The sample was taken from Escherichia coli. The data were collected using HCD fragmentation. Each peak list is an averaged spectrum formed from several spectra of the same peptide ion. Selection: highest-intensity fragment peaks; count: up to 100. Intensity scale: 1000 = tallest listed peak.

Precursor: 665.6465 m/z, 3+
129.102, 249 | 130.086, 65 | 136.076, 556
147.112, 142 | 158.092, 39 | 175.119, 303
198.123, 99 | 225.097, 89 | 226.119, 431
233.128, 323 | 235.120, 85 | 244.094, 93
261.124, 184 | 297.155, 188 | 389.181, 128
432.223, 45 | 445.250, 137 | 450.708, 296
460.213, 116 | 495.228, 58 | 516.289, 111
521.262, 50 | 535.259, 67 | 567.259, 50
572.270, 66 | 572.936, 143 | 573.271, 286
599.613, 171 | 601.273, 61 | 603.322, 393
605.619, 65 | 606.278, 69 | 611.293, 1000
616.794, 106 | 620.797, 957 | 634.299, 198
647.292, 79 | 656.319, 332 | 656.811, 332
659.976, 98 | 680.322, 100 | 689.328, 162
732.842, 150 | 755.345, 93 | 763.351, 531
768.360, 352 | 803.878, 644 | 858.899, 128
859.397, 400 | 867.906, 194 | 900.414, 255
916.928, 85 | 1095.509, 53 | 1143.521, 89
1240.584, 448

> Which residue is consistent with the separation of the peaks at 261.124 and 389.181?
The residue mass of glutamine (Q) is 128.059, which matches the gap of 128.057.

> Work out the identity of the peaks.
[(175.119, "y1 +R"), (445.250, "y5"), (516.289, "y6 +A"), (603.322, "y7 +S"), (763.351, "y8 +C[Carbamidomethyl]"), (900.414, "y9 +H"), (450.708, "y9 2+"), (572.270, "y12 2+ +GSV"), (1240.584, "y13 +P"), (620.797, "y13 2+"), (689.328, "y14 2+ +H"), (732.842, "y15 2+ +S"), (768.360, "y16 2+ +A"), (803.878, "y17 2+ +A"), (867.906, "y18 2+ +Q"), (611.293, "y19 3+ +P"), (261.124, "b2 +YP"), (389.181, "b3 +Q"), (755.345, "b7"), (616.794, "b12 2+"), (158.092, "y1-NH3"), (680.322, "y14-H2O 2+"), (858.899, "y18-H2O 2+"), (859.397, "y18-NH3 2+"), (233.128, "a2"), (659.976, "p-NH3 3+"), (198.123, "internal-PQ-CO"), (225.097, "internal-SH"), (226.119, "internal-PQ"), (235.120, "internal-HP"), (297.155, "internal-PQA"), (136.076, "imm. Y")]

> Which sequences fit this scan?
YPQAASHPGSVHC[Carbamidomethyl]SAGGVGR (prob. 0.99)